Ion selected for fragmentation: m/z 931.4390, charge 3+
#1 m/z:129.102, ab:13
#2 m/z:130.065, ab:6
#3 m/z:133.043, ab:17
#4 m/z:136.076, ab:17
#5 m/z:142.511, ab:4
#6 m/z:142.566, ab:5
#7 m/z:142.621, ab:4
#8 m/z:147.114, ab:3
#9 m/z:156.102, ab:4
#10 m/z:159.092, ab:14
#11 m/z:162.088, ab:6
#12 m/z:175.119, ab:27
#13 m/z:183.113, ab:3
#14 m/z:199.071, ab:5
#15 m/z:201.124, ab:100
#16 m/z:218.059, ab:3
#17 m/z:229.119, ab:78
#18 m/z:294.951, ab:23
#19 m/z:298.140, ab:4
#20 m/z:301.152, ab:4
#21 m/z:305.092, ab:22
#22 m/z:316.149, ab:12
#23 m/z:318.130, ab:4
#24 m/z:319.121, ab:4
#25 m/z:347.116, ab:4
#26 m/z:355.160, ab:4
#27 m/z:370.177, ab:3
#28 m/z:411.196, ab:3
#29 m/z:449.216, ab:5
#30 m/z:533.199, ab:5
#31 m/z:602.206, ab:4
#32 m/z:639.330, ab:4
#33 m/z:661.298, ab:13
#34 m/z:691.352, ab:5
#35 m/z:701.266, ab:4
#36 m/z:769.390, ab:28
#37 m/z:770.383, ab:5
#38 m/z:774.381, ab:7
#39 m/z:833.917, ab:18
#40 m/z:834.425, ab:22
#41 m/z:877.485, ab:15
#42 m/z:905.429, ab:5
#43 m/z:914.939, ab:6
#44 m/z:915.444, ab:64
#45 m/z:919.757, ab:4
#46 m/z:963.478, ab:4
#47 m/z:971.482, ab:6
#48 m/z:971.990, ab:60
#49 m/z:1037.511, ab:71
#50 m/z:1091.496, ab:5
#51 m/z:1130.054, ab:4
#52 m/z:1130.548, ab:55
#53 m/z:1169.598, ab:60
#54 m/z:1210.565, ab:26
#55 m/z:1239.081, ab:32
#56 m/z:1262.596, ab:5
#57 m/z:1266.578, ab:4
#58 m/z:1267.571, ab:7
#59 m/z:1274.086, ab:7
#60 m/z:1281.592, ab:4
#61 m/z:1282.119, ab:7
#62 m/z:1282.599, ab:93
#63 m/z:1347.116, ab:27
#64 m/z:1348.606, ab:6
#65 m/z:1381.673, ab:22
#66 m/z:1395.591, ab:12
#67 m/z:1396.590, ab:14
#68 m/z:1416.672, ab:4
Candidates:
* VESGC[Carbamidomethyl]WMLYERPN[Deamidated]YQ[Deamidated]GQQYLLR	95%
Elemental formula: C124H182N32O38S2 | Monoisotopic mass: 2791.2734 Da | Precursor error: +7.8 ppm | Intensity explained: 81% | Backbone bonds with an ion: 14 of 21 | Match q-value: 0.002 | From protein: Gamma-crystallin C (CRYGC, P07315) | Organism: Homo sapiens | Observed mass: 2791.295 Da | Order not fixed by the main ion series: P12-N13, Y14-Q15, G16-L21
Annotation:
201.12 → a2
1282.60 → y20++
229.12 → b2
1037.51 → y16++
915.44 → y14++
1169.60 → y9
971.99 → y15++
1130.55 → y17++
1239.08 → y19++
769.39 → y12++
175.12 → y1
1347.12 → y21++
1210.57 → y18++
834.43 → y13++ iso1
305.09 → internal SGC[Carbamidomethyl]
1381.67 → y11
833.92 → y13++
133.04 → C(cam) immonium
136.08 → Y immonium
877.49 → y7
159.09 → W immonium
316.15 → b3
1274.09 → y20-NH3++
691.35 → y11++
449.22 → internal YER
533.20 → b5
963.48 → y15-NH3++
347.12 → internal C[Carbamidomethyl]W
701.27 → b6-H2O
355.16 → b4-H2O
298.14 → b3-H2O
319.12 → internal C[Carbamidomethyl]W-CO
318.13 → internal WM
218.06 → internal GC[Carbamidomethyl]

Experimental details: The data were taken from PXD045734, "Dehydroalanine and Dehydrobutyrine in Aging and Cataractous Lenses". Sample source (organism): Homo sapiens. Conditions of this sample: material: lens fiber cells; extract: urea-insoluble fraction; lens region: outer nucleus. The sample was digested using trypsin. Fragmentation by HCD; spectra measured on Q Exactive.